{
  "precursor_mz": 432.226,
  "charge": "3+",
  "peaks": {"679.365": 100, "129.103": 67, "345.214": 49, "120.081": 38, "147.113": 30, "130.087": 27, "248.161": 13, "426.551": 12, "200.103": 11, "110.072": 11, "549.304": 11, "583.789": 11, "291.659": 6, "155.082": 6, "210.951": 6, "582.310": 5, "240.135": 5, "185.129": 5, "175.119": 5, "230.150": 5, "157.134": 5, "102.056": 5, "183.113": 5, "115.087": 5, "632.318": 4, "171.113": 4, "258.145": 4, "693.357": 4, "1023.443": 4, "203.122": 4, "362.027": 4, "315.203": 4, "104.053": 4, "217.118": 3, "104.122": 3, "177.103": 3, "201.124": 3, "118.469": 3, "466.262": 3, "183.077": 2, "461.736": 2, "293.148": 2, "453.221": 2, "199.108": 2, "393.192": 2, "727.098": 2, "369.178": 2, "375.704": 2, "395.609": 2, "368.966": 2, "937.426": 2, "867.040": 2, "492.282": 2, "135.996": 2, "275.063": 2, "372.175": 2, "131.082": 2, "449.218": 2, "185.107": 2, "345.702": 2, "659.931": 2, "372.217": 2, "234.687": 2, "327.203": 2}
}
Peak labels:
ion	m/z
y(1)	147.113
y(2)	248.161
y(3)	345.214
y(4)	492.282
y(5)	549.304
y(7)	693.357
y(9)	937.426
y(11)^2	583.789
b(2)	230.150
y(1)-18	129.103
y(1)-17	130.087
y(3)-18	327.203
b(3)-17^2	171.113
b(5)-17^2	293.148
b(8)-18^2	393.192
precursor-17^3	426.551
imm E	102.056
imm F	120.081
First choice: KTKEDGSGFPTK
Reliability: 99%
PTMs: none | Chemical formula: C56H91N15O20 | Calculated mass: 1293.6565 Da | Explained intensity: 52% | Bonds covered: 9 of 11 | From protein: Ribosomal RNA processing protein 1 homolog B (Rrp1b, Q91YK2) | Neutral mass: 1293.656 Da | Order taken from the database: E4-D5, G6-S7

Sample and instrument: Source species: Mus musculus. Proteins were cut into peptides with trypsin. Instrument of acquisition: Q Exactive HF. Where isotope peaks gave a fragment's charge, it was converted to its singly charged m/z.